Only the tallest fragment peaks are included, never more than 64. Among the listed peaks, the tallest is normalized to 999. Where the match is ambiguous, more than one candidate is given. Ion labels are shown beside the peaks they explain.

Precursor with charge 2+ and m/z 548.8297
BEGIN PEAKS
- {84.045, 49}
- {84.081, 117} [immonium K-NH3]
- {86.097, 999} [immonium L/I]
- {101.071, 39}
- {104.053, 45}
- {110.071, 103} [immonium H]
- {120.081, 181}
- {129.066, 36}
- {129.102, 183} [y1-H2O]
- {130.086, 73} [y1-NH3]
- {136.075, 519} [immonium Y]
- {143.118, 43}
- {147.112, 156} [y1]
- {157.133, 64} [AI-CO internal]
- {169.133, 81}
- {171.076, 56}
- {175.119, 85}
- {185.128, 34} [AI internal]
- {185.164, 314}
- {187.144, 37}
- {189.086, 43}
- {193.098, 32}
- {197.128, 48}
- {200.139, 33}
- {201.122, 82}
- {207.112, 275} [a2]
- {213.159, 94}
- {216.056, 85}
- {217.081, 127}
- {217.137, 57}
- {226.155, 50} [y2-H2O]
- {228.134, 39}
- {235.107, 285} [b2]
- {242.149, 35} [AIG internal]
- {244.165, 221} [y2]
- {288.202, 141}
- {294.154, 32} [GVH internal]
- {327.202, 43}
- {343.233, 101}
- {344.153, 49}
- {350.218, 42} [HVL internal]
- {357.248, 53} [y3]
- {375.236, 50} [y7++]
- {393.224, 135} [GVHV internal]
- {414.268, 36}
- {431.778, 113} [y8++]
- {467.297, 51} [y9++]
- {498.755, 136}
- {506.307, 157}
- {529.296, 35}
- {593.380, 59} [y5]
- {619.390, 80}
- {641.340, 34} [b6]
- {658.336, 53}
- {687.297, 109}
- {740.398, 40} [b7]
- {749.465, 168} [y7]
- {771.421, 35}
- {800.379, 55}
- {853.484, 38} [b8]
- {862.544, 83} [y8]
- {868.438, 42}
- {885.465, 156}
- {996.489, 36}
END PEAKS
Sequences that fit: {"YAIGVHVLPK": "99%"}
PTMs: none | Precursor error: +0.7 ppm | Explained intensity: 58% | Bonds covered: 8 of 9 | Precursor neutral mass: 1095.645 Da | Order not fixed by the main ion series: G4-V5
Probably mixed in: VINLEDAPVK (2+), giving 213.16 b2, 327.20 b3, 343.23 y3, 414.27 y4, 529.30 y5, 658.34 y6, 771.42 y7, 885.47 y8

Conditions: Proteins were subjected to digestion with trypsin. Mass spectrometer: Q Exactive HF-X. Fragmentation method: HCD.